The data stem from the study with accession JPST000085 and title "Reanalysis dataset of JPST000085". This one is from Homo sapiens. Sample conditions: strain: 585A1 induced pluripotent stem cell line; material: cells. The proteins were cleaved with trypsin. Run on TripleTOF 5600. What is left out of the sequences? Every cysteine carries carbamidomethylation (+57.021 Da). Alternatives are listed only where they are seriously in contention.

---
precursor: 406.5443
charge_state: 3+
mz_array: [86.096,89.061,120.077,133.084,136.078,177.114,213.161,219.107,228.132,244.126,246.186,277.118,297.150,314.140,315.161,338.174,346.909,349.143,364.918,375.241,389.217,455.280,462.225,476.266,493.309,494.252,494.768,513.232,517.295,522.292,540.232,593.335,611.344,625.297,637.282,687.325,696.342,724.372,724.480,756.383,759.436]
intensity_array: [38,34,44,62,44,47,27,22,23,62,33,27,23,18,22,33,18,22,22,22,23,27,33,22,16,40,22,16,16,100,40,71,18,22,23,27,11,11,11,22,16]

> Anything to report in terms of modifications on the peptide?
No reportable modification.

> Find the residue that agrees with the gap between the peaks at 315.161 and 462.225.
With a residue mass of 147.068, phenylalanine (F) matches the gap of 147.064.

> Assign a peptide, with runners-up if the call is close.
INSFYAFEVK
Est. probability: 99%

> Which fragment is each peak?
522.292 → y4
593.335 → y5
136.078 → Y immonium
86.096 → L/I immonium
246.186 → y2
462.225 → b4
228.132 → b2
297.150 → b3-H2O
625.297 → b5
315.161 → b3
756.383 → y6
696.342 → b6

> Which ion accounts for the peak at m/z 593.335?
The peak at m/z 593.335 belongs to y5, i.e. the last 5 residues (AFEVK), charge 1+.

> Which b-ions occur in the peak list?
b2, b3, b4, b5 and b6.